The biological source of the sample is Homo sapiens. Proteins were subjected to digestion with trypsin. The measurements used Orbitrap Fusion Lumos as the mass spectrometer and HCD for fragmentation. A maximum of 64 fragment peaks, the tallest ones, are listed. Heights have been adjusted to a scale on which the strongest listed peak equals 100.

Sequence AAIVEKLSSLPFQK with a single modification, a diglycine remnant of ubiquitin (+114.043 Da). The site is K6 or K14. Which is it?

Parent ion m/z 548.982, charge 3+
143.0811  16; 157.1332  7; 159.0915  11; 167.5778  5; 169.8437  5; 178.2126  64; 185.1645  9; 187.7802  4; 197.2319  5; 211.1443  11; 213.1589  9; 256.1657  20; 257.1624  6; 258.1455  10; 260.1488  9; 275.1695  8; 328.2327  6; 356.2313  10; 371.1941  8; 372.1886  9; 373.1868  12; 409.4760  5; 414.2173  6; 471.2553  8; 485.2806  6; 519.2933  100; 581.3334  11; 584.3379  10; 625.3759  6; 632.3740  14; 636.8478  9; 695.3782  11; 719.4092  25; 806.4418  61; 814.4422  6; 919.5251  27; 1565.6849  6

The site is K6, and the peptide is written AAIVEK(gg)LSSLPFQK. It is K6, and not K14, that fits y4 at 519.2933, y7 at 806.4418 and y8 at 919.5251.

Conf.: firm
Peaks accounted for: {"275.1695": "y2", "519.2933": "y4", "260.1488": "y4++", "632.3740": "y5", "719.4092": "y6", "806.4418": "y7", "919.5251": "y8", "581.3334": "y9++", "695.3782": "y11++", "143.0811": "b2", "256.1657": "b3", "257.1624": "y2-H2O", "258.1455": "y2-NH3", "636.8478": "y10-H2O++", "185.1645": "int(IV-CO)", "211.1443": "int(LP)", "213.1589": "int(IV)", "328.2327": "int(K(gg)L-CO)", "356.2313": "int(K(gg)L)", "372.1886": "int(EK(gg))", "373.1868": "int(PFQ)", "471.2553": "int(VEK(gg))", "584.3379": "int(IVEK(gg))"}